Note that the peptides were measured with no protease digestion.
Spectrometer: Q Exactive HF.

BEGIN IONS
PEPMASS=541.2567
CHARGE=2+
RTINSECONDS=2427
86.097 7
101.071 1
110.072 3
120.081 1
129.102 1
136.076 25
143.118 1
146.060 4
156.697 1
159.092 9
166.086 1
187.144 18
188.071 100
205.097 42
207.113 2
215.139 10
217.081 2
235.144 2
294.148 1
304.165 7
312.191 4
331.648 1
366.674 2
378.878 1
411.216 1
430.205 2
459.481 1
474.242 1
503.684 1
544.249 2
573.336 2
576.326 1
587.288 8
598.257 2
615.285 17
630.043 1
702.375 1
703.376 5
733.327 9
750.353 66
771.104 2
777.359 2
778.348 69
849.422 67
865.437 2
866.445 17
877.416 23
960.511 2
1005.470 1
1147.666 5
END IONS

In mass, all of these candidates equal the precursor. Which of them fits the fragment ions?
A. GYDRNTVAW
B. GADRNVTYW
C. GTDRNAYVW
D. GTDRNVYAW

GTDRNAYVW (C). Tally of matched b and y ions: 2 for A, 2 for B, 7 for C and 4 for D.

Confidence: 99%
Ions assigned: 205.097 [y1 +W] | 304.165 [y2 +V] | 430.205 [b4] | 544.249 [b5 +N] | 615.285 [b6 +A] | 778.348 [b7 +Y] | 877.416 [b8 +V] | 598.257 [b6-NH3] | 587.288 [a6] | 750.353 [a7] | 849.422 [a8] | 136.076 [imm(Y)] | 159.092 [imm(W)]